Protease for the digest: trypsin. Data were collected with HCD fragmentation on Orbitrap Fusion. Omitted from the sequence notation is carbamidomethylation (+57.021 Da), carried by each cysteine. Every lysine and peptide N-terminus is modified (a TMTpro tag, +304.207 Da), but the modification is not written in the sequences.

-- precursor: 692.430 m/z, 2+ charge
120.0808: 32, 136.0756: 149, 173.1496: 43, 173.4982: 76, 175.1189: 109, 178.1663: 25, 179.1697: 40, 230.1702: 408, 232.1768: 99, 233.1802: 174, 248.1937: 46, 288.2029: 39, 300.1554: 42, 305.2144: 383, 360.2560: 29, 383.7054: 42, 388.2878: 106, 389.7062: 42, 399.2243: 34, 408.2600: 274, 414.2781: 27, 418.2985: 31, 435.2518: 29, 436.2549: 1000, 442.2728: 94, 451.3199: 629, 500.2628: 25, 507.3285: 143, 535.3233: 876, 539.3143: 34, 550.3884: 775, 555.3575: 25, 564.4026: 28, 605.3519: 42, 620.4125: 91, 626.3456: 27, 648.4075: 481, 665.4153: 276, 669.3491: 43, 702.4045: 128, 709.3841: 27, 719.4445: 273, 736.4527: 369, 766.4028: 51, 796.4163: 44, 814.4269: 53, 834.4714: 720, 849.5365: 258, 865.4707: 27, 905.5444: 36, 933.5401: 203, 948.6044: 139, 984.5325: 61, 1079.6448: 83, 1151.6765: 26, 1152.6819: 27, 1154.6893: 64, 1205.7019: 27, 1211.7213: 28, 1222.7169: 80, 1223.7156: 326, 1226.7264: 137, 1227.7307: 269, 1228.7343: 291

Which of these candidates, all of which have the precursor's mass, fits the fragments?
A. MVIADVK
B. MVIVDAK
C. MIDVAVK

A, peptide MVIADVK. How many b and y ions match? 12 for A, 8 for B and 6 for C.

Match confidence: near certain, 99%
Fragment assignments:
ion	m/z
int IAD	300.1554
tag ion	305.2144
int VIAD	399.2243
a1	408.2600
b1	436.2549
y1	451.3199
a2	507.3285
b2	535.3233
y2	550.3884
a3	620.4125
b3	648.4075
y3	665.4153
b4	719.4445
y4	736.4527
b5	834.4714
y5	849.5365
a6	905.5444
b6	933.5401
y6	948.6044